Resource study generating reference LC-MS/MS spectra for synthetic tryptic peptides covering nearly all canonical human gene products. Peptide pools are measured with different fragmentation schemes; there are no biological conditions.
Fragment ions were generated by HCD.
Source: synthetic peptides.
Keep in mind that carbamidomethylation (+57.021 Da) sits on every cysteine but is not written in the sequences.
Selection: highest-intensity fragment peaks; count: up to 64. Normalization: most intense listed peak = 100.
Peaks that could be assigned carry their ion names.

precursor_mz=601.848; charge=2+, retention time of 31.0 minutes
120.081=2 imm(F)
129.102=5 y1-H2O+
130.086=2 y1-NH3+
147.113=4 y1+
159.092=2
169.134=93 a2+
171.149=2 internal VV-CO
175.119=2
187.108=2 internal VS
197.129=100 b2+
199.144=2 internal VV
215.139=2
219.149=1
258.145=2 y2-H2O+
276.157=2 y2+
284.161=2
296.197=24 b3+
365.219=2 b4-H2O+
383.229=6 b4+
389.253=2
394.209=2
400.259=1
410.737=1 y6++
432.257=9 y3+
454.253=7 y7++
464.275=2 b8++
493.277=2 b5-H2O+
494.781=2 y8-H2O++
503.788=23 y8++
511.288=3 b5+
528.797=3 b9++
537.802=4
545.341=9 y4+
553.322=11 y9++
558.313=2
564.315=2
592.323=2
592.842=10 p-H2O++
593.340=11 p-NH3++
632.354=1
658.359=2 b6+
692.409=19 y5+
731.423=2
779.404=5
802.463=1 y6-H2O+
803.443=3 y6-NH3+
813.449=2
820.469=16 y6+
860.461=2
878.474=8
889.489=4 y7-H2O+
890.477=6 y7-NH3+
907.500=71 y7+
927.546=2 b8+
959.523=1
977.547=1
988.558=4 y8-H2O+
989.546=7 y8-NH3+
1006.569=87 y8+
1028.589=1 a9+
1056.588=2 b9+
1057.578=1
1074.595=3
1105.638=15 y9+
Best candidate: PVVSQFLREK
Probability: 0.99
Mods: none
Theoretical neutral mass: 1201.6819 Da
Share of listed intensity explained: 92%
Bonds covered: 9 of 9
Precursor neutral mass: 1201.681 Da